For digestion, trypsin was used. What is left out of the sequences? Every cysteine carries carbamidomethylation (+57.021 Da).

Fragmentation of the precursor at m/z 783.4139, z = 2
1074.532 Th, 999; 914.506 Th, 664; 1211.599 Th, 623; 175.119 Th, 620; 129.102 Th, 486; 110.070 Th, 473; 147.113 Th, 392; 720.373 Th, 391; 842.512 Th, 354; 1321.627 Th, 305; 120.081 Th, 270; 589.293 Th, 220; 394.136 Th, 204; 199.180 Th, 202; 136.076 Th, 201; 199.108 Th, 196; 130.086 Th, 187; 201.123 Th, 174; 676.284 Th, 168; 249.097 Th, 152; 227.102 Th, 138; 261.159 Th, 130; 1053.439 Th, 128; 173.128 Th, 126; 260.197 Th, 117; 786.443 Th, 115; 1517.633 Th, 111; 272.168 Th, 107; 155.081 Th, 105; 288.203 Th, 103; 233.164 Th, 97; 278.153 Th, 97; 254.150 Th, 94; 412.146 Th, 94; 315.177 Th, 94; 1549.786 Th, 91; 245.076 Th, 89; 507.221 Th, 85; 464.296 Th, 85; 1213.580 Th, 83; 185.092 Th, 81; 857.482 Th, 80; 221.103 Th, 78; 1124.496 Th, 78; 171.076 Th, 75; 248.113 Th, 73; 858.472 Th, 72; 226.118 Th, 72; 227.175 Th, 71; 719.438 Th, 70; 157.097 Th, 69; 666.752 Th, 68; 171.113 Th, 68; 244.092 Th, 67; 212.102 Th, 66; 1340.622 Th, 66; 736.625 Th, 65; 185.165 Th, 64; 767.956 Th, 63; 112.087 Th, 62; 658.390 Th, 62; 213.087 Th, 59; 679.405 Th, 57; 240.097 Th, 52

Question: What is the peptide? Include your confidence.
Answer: IIQHCGAQQELLR
Est. probability: 99%

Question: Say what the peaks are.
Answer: 110.070 -> imm. H, 112.087 -> imm. R-NH3, 175.119 -> y1, 199.180 -> a2, 227.175 -> b2, 288.203 -> y2, 658.390 -> y5, 786.443 -> y6, 857.482 -> y7, 914.506 -> y8, 1074.532 -> y9, 1211.599 -> y10, 1321.627 -> y11-H2O

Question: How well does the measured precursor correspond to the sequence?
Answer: The computed m/z is 783.4145; the error is therefore -0.7 ppm.

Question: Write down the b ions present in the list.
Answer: b2.